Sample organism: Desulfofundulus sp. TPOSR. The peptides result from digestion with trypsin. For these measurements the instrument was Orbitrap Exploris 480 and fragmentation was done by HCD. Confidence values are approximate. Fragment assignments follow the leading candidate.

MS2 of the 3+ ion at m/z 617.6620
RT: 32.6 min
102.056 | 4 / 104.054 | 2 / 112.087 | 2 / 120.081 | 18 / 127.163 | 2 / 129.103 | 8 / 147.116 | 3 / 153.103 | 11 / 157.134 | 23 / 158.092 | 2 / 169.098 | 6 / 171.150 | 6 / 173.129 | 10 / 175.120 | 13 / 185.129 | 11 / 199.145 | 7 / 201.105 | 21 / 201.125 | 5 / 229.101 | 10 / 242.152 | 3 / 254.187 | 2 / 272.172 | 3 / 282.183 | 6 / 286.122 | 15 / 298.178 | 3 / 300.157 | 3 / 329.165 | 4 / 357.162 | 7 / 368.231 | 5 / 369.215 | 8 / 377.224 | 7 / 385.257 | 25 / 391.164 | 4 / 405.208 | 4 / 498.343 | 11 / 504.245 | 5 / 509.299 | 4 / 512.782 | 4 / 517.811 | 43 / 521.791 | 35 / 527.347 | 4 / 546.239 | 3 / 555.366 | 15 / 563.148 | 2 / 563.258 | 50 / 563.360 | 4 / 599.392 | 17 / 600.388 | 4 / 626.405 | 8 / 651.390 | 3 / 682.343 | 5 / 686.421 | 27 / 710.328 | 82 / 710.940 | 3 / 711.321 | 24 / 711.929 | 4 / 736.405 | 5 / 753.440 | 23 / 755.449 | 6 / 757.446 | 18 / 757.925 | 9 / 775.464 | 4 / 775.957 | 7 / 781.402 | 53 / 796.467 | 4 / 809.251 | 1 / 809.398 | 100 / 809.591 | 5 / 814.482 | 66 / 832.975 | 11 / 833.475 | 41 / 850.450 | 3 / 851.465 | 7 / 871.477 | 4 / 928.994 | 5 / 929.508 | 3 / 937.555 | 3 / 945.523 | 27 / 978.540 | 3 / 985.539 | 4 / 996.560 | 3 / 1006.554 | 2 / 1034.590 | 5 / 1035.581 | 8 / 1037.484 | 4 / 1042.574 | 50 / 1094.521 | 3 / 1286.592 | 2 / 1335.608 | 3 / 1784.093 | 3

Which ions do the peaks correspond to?
175.120 is y1 +R | 385.257 is y3 +PL | 498.343 is y4 +I | 599.392 is y5 +T | 686.421 is y6 +S | 814.482 is y8 +GA | 945.523 is y9 +M | 1042.574 is y10 +P | 521.791 is y10 2+ | 563.258 is b5 | 710.328 is b6 +F | 809.398 is b7 +V | 405.208 is b7 2+ | 1037.484 is b9 +PM | 1094.521 is b10 +G | 158.092 is y1-NH3 | 368.231 is y3-NH3 | 796.467 is y8-H2O | 512.782 is y10-H2O 2+ | 546.239 is b5-NH3 | 1335.608 is b13-H2O | 781.402 is a7 | 201.105 is PM-CO internal | 229.101 is PM internal | 286.122 is PMG internal | 357.162 is PMGA internal | 104.054 is immonium M | 112.087 is immonium R-NH3 | 120.081 is immonium F

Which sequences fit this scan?
RGYADFVPMGASTIPLR
P(correct): 99%

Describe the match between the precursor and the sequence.
The error is +7.2 ppm, given a calculated m/z of 617.6576.

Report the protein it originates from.
Dissimilatory adenylylsulfate reductase beta subunit (SAMN02745219_03057, A0A1M6L4Y0, Desulfofundulus thermosubterraneus), residues 65 to 81.

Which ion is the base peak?
The peak at m/z 809.398 is b7: the first 7 residues (RGYADFV), charge 1+.